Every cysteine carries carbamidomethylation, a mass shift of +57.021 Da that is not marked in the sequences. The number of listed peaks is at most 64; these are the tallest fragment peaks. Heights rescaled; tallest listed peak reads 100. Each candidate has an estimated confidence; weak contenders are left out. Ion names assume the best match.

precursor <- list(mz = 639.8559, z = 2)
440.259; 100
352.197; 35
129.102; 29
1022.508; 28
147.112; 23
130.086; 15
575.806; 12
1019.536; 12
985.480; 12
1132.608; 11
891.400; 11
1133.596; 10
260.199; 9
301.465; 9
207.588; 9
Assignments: 147.112 is y1 +K, 260.199 is y2 +I, 1022.508 is y9, 575.806 is y10 2+ +K, 1132.608 is b10, 129.102 is y1-H2O, 130.086 is y1-NH3
Sequence: KKAQDFDSVIK
Reliability: 90%
Formula: C57H95N15O18; Monoisotopic mass: 1277.6980 Da; Precursor mass error: -0.6 ppm; Explained intensity: 39%; Backbone bonds with an ion: 4 of 10; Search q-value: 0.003; Protein's organism: Bacillus atrophaeus; Precursor neutral mass: 1277.697 Da

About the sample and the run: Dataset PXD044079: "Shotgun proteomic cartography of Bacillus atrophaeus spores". Species sampled: Bacillus atrophaeus ATCC 9372. Spore proteins briefly migrated on SDS-PAGE, excised as a single band, trypsin digested, and analysed by LC-MS/MS on a Q Exactive HF. Sample conditions: strain: ATCC 9372; material: spores; extract: SDS-PAGE single band, trypsin digest. Enzyme: trypsin. Spectrometer: Q Exactive HF.